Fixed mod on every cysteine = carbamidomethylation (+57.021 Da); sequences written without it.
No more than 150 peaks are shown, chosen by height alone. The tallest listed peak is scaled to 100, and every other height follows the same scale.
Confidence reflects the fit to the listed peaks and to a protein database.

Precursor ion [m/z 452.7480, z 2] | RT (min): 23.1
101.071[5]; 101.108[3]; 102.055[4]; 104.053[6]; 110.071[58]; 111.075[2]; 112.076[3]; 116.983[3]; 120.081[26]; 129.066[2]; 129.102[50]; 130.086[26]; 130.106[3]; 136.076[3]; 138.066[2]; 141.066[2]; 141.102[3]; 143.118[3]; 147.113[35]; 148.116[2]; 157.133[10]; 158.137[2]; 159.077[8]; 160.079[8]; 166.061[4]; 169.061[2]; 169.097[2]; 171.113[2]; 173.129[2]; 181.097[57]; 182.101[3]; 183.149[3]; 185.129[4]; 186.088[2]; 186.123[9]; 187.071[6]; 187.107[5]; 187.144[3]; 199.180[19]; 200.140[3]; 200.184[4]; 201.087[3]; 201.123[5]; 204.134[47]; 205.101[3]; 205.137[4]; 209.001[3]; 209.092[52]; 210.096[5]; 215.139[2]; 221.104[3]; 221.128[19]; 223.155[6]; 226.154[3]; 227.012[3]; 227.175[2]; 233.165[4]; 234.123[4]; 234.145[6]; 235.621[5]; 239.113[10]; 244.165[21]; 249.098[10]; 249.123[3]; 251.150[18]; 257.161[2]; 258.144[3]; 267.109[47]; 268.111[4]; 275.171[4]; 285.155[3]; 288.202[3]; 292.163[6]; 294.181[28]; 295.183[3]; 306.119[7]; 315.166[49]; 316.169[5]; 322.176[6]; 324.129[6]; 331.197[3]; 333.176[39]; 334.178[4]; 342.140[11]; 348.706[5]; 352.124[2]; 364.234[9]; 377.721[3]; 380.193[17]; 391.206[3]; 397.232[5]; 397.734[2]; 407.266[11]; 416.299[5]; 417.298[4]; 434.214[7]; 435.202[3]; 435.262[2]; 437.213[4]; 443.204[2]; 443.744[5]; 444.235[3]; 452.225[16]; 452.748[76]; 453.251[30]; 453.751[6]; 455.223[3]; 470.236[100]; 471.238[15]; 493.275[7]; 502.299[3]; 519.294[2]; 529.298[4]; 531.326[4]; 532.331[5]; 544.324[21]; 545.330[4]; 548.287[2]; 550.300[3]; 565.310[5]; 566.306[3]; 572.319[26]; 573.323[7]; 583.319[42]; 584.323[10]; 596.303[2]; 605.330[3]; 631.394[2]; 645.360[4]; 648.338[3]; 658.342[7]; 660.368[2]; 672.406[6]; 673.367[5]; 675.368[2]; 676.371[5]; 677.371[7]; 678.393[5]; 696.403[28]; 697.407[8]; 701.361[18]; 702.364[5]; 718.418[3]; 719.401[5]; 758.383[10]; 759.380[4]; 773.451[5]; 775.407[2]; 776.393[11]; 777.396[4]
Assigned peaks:
* 101.071 = Q immonium
* 101.108 = K immonium
* 102.055 = E immonium
* 110.071 = H immonium
* 111.075 = H immonium iso1
* 129.102 = y1-H2O
* 130.086 = y1-NH3
* 130.106 = y1-H2O iso1
* 147.113 = y1
* 148.116 = y1 iso1
* 159.077 = internal-EG-CO
* 169.061 = internal-EG-H2O
* 181.097 = a2
* 182.101 = a2 iso1
* 186.123 = y2-H2O
* 187.071 = internal-EG
* 187.107 = y2-NH3
* 199.180 = internal-LL-CO
* 200.184 = internal-LL-CO iso1
* 204.134 = y2
* 205.137 = y2 iso1
* 209.092 = b2
* 210.096 = b2 iso1
* 223.155 = internal-LH-CO
* 227.175 = internal-LL
* 235.621 = y4++
* 239.113 = internal-HE-CO
* 249.098 = internal-HE-H2O
* 251.150 = internal-LH
* 267.109 = internal-HE
* 268.111 = internal-HE iso1
* 292.163 = y5++
* 294.181 = a3
* 295.183 = a3 iso1
* 306.119 = internal-HEG-H2O
* 315.166 = y3-H2O
* 316.169 = y3-H2O iso1
* 322.176 = b3
* 324.129 = internal-HEG
* 333.176 = y3
* 334.178 = y3 iso1
* 348.706 = y6++
* 364.234 = internal-LLH
* 380.193 = internal-LHE
* 397.232 = y7++
* 397.734 = y7++ iso1
* 407.266 = a4
* 435.262 = b4
* 437.213 = internal-LHEG
* 443.744 = parent-H2O++
* 444.235 = parent-NH3++
* 452.225 = y4-H2O
* 452.748 = parent++
* 453.251 = parent++ iso1
* 453.751 = parent++ iso2
* 470.236 = y4
* 471.238 = y4 iso1
* 493.275 = internal-LLHE
* 544.324 = a5
* 545.330 = a5 iso1
* 565.310 = y5-H2O
* 572.319 = b5
* 573.323 = b5 iso1
* 583.319 = y5
* 584.323 = y5 iso1
* 673.367 = a6
* 678.393 = y6-H2O
* 696.403 = y6
* 697.407 = y6 iso1
* 701.361 = b6
* 702.364 = b6 iso1
* 758.383 = b7
* 759.380 = b7 iso1
Rank 1: [-17.0265]-QPLLHEGK
Conf.: 0.99
Close rivals: none
Mods: cyclisation to pyroglutamate on the N-terminus
Elemental formula: C41H65N11O12
Precursor mass error: +0.0 ppm
Explained intensity: 78%
Protein match: Cingulin-like protein 1 (CGNL1, Q0VF96)
Species: Homo sapiens
Measured neutral mass: 903.481 Da
Order not fixed by the main ion series: none

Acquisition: Species of origin: Homo sapiens. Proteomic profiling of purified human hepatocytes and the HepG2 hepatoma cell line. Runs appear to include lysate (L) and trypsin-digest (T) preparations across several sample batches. Recorded for this sample: method: Q Exactive, LC-MS/MS. Cleavage enzyme: trypsin. Fragmentation: HCD.